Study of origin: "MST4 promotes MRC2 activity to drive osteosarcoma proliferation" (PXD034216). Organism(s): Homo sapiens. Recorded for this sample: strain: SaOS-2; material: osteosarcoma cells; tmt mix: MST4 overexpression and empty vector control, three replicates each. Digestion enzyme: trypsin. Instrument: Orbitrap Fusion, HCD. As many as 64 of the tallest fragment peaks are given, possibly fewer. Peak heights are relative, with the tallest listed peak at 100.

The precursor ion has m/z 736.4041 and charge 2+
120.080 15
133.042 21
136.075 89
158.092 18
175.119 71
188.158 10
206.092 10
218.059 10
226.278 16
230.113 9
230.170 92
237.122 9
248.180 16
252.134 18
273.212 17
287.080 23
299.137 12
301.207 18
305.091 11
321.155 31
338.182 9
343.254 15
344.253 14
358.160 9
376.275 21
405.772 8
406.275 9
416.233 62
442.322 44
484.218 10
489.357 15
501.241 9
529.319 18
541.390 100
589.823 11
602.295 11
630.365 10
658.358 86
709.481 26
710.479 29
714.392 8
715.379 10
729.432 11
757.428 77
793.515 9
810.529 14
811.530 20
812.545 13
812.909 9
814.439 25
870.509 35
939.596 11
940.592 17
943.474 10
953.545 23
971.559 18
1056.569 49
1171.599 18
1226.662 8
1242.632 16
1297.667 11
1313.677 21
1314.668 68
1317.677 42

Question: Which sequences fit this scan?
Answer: [+229.1629]-ADLEVLTYYR
Confidence: 0.99

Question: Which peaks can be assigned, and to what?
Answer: [(230.170, "intact tag"), (136.075, "immonium Y"), (658.358, "b4"), (757.428, "b5"), (175.119, "y1"), (416.233, "b2"), (1056.569, "y8"), (870.509, "b6"), (321.155, "y2-NH3"), (814.439, "y6"), (953.545, "b7-H2O"), (1171.599, "y9"), (971.559, "b7"), (529.319, "b3"), (301.207, "b1"), (158.092, "y1-NH3"), (273.212, "a1"), (1297.667, "b9"), (729.432, "a5"), (602.295, "y4"), (715.379, "y5"), (630.365, "a4"), (484.218, "y3-NH3"), (943.474, "y7"), (338.182, "y2"), (358.160, "internal DLE"), (501.241, "y3")]